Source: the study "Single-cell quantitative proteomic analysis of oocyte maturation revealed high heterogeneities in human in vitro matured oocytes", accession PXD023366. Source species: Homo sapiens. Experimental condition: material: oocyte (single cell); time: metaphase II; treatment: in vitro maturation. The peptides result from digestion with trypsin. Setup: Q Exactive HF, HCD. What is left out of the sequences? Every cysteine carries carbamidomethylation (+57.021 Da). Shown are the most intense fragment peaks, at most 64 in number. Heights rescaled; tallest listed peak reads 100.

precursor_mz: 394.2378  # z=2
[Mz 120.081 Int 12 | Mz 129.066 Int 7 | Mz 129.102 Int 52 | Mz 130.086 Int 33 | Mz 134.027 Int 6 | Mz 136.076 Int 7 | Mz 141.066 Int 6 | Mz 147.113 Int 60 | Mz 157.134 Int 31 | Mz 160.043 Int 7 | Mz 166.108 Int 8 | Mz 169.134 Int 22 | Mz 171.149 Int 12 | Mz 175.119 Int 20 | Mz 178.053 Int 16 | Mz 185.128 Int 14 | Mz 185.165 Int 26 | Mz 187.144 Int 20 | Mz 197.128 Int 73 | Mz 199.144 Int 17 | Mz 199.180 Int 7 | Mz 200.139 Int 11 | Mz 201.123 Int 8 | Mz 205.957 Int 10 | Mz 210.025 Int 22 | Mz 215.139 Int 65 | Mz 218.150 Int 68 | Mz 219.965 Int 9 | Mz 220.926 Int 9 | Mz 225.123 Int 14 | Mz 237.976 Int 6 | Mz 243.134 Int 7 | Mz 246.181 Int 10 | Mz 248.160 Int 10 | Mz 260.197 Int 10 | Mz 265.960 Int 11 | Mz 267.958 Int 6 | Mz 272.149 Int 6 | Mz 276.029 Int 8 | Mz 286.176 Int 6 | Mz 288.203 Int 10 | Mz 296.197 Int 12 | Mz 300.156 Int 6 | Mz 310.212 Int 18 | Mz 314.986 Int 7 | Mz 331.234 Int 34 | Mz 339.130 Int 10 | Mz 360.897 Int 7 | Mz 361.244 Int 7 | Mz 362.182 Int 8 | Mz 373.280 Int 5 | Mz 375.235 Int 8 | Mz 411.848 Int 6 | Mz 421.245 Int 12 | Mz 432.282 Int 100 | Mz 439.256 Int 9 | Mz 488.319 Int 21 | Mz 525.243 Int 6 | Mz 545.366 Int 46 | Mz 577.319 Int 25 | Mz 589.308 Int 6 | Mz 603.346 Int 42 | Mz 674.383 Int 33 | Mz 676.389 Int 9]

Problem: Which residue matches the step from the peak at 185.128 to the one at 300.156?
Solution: The gap equals 115.028 and corresponds to aspartate (D), which has a residue mass of 115.027.

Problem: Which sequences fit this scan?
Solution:
- LADLSLR 99%

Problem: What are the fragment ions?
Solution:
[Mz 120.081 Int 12 ? | Mz 129.066 Int 7 ? | Mz 129.102 Int 52 ? | Mz 130.086 Int 33 ? | Mz 134.027 Int 6 ? | Mz 136.076 Int 7 ? | Mz 141.066 Int 6 ? | Mz 147.113 Int 60 ? | Mz 157.134 Int 31 a2 | Mz 160.043 Int 7 ? | Mz 166.108 Int 8 ? | Mz 169.134 Int 22 ? | Mz 171.149 Int 12 ? | Mz 175.119 Int 20 y1 | Mz 178.053 Int 16 ? | Mz 185.128 Int 14 b2 | Mz 185.165 Int 26 ? | Mz 187.144 Int 20 ? | Mz 197.128 Int 73 ? | Mz 199.144 Int 17 ? | Mz 199.180 Int 7 ? | Mz 200.139 Int 11 ? | Mz 201.123 Int 8 ? | Mz 205.957 Int 10 ? | Mz 210.025 Int 22 ? | Mz 215.139 Int 65 ? | Mz 218.150 Int 68 ? | Mz 219.965 Int 9 ? | Mz 220.926 Int 9 ? | Mz 225.123 Int 14 ? | Mz 237.976 Int 6 ? | Mz 243.134 Int 7 ? | Mz 246.181 Int 10 ? | Mz 248.160 Int 10 ? | Mz 260.197 Int 10 ? | Mz 265.960 Int 11 ? | Mz 267.958 Int 6 ? | Mz 272.149 Int 6 ? | Mz 276.029 Int 8 ? | Mz 286.176 Int 6 ? | Mz 288.203 Int 10 y2 | Mz 296.197 Int 12 ? | Mz 300.156 Int 6 b3 | Mz 310.212 Int 18 ? | Mz 314.986 Int 7 ? | Mz 331.234 Int 34 ? | Mz 339.130 Int 10 ? | Mz 360.897 Int 7 ? | Mz 361.244 Int 7 ? | Mz 362.182 Int 8 ? | Mz 373.280 Int 5 ? | Mz 375.235 Int 8 y3 | Mz 411.848 Int 6 ? | Mz 421.245 Int 12 ? | Mz 432.282 Int 100 ? | Mz 439.256 Int 9 ? | Mz 488.319 Int 21 y4 | Mz 525.243 Int 6 ? | Mz 545.366 Int 46 ? | Mz 577.319 Int 25 ? | Mz 589.308 Int 6 ? | Mz 603.346 Int 42 y5 | Mz 674.383 Int 33 y6 | Mz 676.389 Int 9 ?]

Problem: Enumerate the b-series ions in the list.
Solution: b2 and b3.

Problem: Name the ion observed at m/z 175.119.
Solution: The peak at m/z 175.119 is the ion y1, which here means the last residue (R), charge 1+.

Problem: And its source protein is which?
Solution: WASH complex subunit 3 (WASHC3, Q9Y3C0), residues 52 to 58.

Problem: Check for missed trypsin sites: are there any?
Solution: None present.